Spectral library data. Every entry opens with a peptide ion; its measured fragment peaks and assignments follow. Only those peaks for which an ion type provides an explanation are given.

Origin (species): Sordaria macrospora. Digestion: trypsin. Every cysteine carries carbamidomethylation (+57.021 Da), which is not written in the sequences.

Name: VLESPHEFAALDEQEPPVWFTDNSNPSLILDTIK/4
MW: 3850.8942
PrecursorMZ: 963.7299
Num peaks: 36
280.165 4 internal-PSL-H2O
294.180 11 internal-PPV
298.175 3 internal-PSL
342.202 2 b3
355.123 3 internal-DEQ-H2O
361.244 6 y3
373.134 5 internal-DEQ
476.271 9 y4
480.260 5 internal-PPVW
589.356 18 y5
627.326 6 internal-PPVWF
639.366 2 internal-PSLILD
653.301 2 internal-PHEFAA
702.440 21 y6
792.380 5 b7
815.524 12 y7
848.388 4 b15++
902.556 12 y8
939.445 6 b8
999.610 100 y9
1010.490 22 b9
1022.021 2 y18-NH3++
1070.545 9 y19-NH3++
1081.530 35 b10
1113.637 10 y10
1194.610 26 b11
1200.669 8 y11
1309.646 13 b12
1314.719 3 y12
1438.679 9 b13
1530.795 4 y14
1566.742 5 b14
1660.856 2 y15-NH3
1677.798 3 b15-H2O
1695.789 19 b15
2157.119 81 y19
Estimated confidence: very high

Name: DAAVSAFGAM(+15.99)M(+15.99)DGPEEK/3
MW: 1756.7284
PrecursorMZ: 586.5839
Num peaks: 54
129.102 12 y1-H2O
130.086 7 y1-NH3
143.118 15 internal-AV-CO
147.113 11 y1
159.077 61 a2
169.097 5 internal-VS-H2O
171.113 7 internal-AV
177.102 1 internal-FG-CO
187.071 100 b2
187.108 3 internal-VS
191.118 7 internal-AF-CO
205.097 6 internal-FG
219.081 1 internal-AM(+15.99)
219.113 4 internal-AF
227.102 1 internal-PE
258.109 80 b3
258.144 21 y2-H2O
276.160 12 y2
284.124 4 internal-GPE
288.134 3 internal-SAF-H2O
295.078 2 internal-M(+15.99)M(+15.99)
306.146 4 internal-SAF
329.181 6 a4
357.176 8 b4
363.165 2 internal-SAFG
387.191 2 y3-H2O
410.106 1 internal-M(+15.99)M(+15.99)D
413.168 1 internal-GPEE
423.170 2 internal-FGAM(+15.99)
444.214 2 b5
452.688 2 y8-CH4SO++
484.687 8 y8++
497.234 1 b6-H2O
502.252 14 y4
515.253 2 b6
516.721 2 y10-CH4SO++
541.258 2 y5-H2O
548.718 5 y10++
559.272 46 y5
613.238 1 y11-H2O++
622.252 17 y11++
656.284 2 y6-H2O
674.299 22 y6
757.339 11 y7-CH4SO
803.319 2 y7-H2O
821.336 24 y7
904.375 19 y8-CH4SO
1032.428 37 y10-CH4SO
1039.412 12 y9
1078.403 2 y10-H2O
1096.428 46 y10
1179.496 12 y11-CH4SO
1243.486 11 y11
1401.555 2 y13
Estimated confidence: very high